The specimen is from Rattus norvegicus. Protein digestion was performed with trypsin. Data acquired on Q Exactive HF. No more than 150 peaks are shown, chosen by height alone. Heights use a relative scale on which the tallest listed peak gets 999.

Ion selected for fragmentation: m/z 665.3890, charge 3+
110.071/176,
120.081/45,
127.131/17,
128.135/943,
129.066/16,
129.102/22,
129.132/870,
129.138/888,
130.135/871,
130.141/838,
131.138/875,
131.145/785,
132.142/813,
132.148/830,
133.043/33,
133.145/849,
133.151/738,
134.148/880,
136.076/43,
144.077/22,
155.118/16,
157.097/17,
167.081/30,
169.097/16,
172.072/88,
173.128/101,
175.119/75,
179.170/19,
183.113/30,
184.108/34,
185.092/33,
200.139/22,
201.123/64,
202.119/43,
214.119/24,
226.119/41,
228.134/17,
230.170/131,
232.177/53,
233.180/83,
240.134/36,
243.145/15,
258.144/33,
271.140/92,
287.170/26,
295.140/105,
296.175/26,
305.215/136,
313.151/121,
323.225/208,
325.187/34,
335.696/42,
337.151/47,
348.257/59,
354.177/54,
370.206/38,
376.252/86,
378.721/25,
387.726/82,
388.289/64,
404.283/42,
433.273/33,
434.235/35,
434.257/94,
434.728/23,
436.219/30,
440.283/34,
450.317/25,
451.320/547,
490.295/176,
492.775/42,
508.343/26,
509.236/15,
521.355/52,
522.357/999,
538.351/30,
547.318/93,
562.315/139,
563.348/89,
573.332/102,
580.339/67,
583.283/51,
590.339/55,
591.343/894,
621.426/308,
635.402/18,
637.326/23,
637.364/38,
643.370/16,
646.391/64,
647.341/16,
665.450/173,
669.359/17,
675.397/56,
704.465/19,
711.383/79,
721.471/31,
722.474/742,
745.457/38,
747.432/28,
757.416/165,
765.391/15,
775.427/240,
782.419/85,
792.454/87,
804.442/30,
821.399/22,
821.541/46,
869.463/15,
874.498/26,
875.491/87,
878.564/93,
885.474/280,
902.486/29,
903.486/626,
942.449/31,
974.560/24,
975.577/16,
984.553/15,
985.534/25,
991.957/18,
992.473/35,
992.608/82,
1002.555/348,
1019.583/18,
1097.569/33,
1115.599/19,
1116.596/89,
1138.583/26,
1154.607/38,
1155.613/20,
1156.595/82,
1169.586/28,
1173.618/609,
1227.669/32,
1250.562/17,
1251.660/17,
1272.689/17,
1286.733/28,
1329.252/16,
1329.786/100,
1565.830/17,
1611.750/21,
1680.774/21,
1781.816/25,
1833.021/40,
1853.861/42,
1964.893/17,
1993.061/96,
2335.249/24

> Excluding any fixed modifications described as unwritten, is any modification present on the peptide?
Yes. Modification entry: a TMTpro tag on the N-terminus and a TMTpro tag on K14.

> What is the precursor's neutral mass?
Evaluating 3 × (m/z − 1.00728) gives 1993.145 Da.

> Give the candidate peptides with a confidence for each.
(tmtpro)-ANTPSQVNGVTVAK(tmtpro), 99%

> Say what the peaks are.
* 127.13 = tag reporter
* 128.14 = tag reporter
* 129.10 = internal GV-CO
* 129.13 = tag reporter
* 129.14 = tag reporter
* 130.14 = tag reporter
* 130.14 = tag reporter
* 131.14 = tag reporter
* 131.15 = tag reporter
* 132.14 = tag reporter
* 132.15 = tag reporter
* 133.15 = tag reporter
* 133.15 = tag reporter
* 134.15 = tag reporter
* 144.08 = internal NG-CO
* 157.10 = internal GV
* 167.08 = internal PS-H2O
* 172.07 = internal NG
* 173.13 = internal VT-CO
* 183.11 = internal VT-H2O
* 185.09 = internal PS
* 200.14 = internal QV-CO
* 201.12 = internal VT
* 214.12 = internal VN
* 228.13 = internal QV
* 240.13 = internal GVT-H2O
* 258.14 = internal GVT
* 271.14 = internal VNG
* 295.14 = internal NTP-H2O
* 305.22 = tag ion
* 313.15 = internal NTP
* 348.26 = a1
* 370.21 = internal VNGV
* 376.25 = b1
* 451.32 = y1
* 490.30 = b2
* 522.36 = y2
* 563.35 = a3
* 573.33 = b3-H2O
* 583.28 = internal PSQVNG
* 591.34 = b3
* 621.43 = y3
* 704.47 = y4-H2O
* 722.47 = y4
* 747.43 = a5
* 757.42 = b5-H2O
* 775.43 = b5
* 821.54 = y5
* 875.49 = a6
* 878.56 = y6
* 885.47 = b6-H2O
* 903.49 = b6
* 974.56 = a7
* 975.58 = y7-NH3
* 984.55 = b7-H2O
* 985.53 = b7-NH3
* 992.61 = y7
* 1002.56 = b7
* 1116.60 = b8
* 1156.60 = b9-NH3
* 1173.62 = b9
* 1272.69 = b10
Apparently also in the isolation window: (tmtpro)-VQGSDSDEEVVVATTR/3 at m/z 666.01, with y1 175.12, y5 547.32, y6 646.39, y7 745.46, y8 874.50